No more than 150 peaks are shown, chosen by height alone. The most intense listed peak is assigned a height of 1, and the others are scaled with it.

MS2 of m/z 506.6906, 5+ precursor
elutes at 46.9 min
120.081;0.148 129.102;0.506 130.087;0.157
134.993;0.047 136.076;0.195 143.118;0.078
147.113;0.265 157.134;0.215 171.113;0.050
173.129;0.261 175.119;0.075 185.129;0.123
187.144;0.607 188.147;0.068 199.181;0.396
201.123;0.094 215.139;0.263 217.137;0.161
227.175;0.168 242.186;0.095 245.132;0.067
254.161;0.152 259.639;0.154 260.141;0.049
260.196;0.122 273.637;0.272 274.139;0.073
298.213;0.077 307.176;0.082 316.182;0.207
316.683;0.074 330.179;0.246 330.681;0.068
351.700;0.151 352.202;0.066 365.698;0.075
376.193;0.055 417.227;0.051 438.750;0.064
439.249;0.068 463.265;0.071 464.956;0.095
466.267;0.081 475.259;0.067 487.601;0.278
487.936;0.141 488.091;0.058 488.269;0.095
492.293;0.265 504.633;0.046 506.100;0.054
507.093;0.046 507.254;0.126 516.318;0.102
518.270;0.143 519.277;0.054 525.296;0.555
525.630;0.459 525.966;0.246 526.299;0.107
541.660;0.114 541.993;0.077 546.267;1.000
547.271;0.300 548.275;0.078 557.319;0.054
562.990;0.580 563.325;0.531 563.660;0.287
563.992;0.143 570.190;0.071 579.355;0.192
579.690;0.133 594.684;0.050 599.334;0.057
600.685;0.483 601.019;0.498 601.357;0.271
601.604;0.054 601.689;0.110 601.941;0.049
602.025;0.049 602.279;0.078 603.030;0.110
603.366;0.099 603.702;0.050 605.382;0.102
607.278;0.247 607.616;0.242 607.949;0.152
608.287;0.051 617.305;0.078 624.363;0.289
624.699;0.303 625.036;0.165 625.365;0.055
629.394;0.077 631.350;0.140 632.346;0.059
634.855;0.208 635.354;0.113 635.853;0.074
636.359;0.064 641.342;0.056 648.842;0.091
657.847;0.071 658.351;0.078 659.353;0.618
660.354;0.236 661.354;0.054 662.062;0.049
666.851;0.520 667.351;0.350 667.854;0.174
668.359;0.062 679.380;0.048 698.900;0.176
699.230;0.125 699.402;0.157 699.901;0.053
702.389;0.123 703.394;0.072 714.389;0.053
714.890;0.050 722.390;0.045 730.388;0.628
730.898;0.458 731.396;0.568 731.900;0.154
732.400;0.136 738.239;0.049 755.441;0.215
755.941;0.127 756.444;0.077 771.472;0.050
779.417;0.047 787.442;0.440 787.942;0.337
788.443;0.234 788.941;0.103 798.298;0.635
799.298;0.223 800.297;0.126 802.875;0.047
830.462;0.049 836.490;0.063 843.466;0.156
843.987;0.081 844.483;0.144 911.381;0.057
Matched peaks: 129.102 (y1-H2O+); 130.087 (y1-NH3+); 136.076 (Y immonium); 147.113 (y1+); 157.134 (int LA-CO); 185.129 (int LA); 187.144 (int TL-CO); 188.147 (int TL-CO isotope); 199.181 (int LI-CO); 215.139 (int TL); 227.175 (int LI); 242.186 (y2-H2O+); 254.161 (b2+); 260.196 (y2+); 273.637 (b4++); 274.139 (b4++ isotope); 298.213 (int LAL); 330.179 (b5++); 330.681 (b5++ isotope); 365.698 (b6++); 417.227 (b3+); 487.601 (y13+++); 487.936 (y13+++ isotope); 488.269 (y13+++ 2nd isotope); 518.270 (a4+); 519.277 (a4+ isotope); 525.296 (y14+++); 525.630 (y14+++ isotope); 525.966 (y14+++ 2nd isotope); 526.299 (y14+++ 3rd isotope); 546.267 (b4+); 547.271 (b4+ isotope); 548.275 (b4+ 2nd isotope); 562.990 (y15+++); 563.325 (y15+++ isotope); 563.660 (y15+++ 2nd isotope); 563.992 (y15+++ 3rd isotope); 600.685 (y16+++); 601.019 (y16+++ isotope); 601.357 (y16+++ 2nd isotope); 601.689 (y16+++ 3rd isotope); 624.363 (y17+++); 624.699 (y17+++ isotope); 625.036 (y17+++ 2nd isotope); 625.365 (y17+++ 3rd isotope); 634.855 (y12-CH4SO++); 635.354 (y12-CH4SO++ isotope); 635.853 (y12-CH4SO++ 2nd isotope); 636.359 (y12-CH4SO++ 3rd isotope); 641.342 (b5-H2O+); 657.847 (y12-H2O++); 658.351 (y12-H2O++ isotope); 659.353 (b5+); 660.354 (b5+ isotope); 661.354 (b5+ 2nd isotope); 662.062 (y18+++); 666.851 (y12++); 667.351 (y12++ isotope); 667.854 (y12++ 2nd isotope); 668.359 (y12++ 3rd isotope); 702.389 (a6+); 703.394 (a6+ isotope); 722.390 (y13-NH3++); 730.388 (b6+); 731.396 (b6+ isotope); 732.400 (b6+ 2nd isotope); 755.441 (y14-CH4SO++); 755.941 (y14-CH4SO++ isotope); 756.444 (y14-CH4SO++ 2nd isotope); 787.442 (y14++); 787.942 (y14++ isotope); 788.443 (y14++ 2nd isotope); 788.941 (y14++ 3rd isotope); 830.462 (y8+); 843.466 (b7+); 843.987 (y15++); 844.483 (y15++ isotope)
ID: PRYELALILKAM[+15.9949]QRPETAATLK
Certainty: confident, 99%
Competing matches: none
PTMs: oxidation on M12
Precursor mass error: +0.7 ppm
Taxon: Homo sapiens
Stretches of unproven order: P1-R2, A11-R14, P15-T20

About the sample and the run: The sample under study is from Homo sapiens. Digest: trypsin. Which fragmentation method? HCD.